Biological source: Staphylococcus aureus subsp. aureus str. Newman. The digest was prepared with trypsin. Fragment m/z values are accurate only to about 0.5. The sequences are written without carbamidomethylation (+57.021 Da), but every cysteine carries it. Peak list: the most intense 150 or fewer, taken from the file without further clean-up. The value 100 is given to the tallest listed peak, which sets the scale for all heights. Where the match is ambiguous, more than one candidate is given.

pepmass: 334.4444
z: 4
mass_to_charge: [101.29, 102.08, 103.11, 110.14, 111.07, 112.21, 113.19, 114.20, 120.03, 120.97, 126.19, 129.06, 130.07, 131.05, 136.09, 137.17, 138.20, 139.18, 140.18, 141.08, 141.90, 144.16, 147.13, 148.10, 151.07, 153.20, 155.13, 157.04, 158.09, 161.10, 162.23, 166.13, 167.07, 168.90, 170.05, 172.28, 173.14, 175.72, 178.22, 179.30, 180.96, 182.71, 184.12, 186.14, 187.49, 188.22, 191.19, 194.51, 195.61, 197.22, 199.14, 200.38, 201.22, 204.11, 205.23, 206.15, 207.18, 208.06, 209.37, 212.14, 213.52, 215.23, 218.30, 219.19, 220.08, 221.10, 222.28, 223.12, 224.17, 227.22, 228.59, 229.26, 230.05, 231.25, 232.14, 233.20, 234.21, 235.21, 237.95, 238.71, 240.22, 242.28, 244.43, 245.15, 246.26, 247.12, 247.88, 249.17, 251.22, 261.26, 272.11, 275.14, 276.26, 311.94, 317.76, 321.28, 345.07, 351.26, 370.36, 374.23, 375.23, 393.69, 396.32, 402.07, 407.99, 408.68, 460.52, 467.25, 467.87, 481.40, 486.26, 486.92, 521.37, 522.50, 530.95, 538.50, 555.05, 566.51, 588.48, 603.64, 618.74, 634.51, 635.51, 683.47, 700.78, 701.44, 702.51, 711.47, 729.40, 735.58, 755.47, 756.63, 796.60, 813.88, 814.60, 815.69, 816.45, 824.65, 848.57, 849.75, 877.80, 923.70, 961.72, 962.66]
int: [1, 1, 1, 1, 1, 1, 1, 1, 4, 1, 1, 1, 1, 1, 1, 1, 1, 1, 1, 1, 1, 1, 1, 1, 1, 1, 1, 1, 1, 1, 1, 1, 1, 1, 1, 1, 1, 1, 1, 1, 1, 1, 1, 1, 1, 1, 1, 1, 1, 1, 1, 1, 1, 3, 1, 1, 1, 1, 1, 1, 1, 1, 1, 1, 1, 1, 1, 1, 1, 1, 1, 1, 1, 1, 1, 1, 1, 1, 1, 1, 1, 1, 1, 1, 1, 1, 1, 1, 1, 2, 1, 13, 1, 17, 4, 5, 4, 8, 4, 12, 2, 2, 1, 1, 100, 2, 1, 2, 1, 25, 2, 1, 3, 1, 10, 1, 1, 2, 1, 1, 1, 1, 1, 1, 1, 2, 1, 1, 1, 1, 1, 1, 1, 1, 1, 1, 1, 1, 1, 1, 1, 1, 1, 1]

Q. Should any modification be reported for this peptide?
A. Negative.

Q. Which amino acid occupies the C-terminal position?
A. Lysine, K.

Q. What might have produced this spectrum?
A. ILHAEHIFVAGK
Confidence: almost certain, 99%

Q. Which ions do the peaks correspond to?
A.
407.99	b7²⁺ or y11³⁺
481.40	b8²⁺
275.14	y3
374.23	y4
530.95	b9²⁺
351.26	b6²⁺
321.28	b8³⁺
317.76	y6²⁺
370.36	y10³⁺
120.03	imm. F
204.11	y2
521.37	y5
486.26	y9²⁺
375.23	y4 iso1
522.50	y5 iso1

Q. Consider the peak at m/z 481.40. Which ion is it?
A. At m/z 481.40: b8²⁺, corresponding to the first 8 residues (ILHAEHIF), charge 2+.